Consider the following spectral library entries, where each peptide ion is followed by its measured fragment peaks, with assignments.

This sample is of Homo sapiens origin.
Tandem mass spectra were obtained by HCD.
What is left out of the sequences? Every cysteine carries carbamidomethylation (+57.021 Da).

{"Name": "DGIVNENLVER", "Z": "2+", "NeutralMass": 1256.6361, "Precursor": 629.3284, "peak_mz": [1057.610,972.524,970.582,957.528,955.499,883.550,873.453,856.425,770.463,759.408,741.399,689.394,657.375,613.341,579.341,528.332,516.320,507.977,498.344,497.000,471.994,470.230,403.234,357.145,339.135,315.043,304.165,286.143,284.012,273.032,270.112,258.148,256.006,255.023,244.169,213.995,183.079,175.121,129.104,110.073], "intensity": [9,85,16,11,9,18,100,11,40,32,11,8,41,21,8,31,19,9,9,21,9,21,25,32,34,8,20,69,26,18,19,32,9,16,8,12,27,38,12,10], "label": ["","y8","","","y8-NH3","","y7","y7-NH3","","y6","y6-H2O","","","y5-NH3","","","y4","","","","","","y3","","","","y2","b3","","","","a3","","","","","","y1","",""]}
Estimated probability: 0.99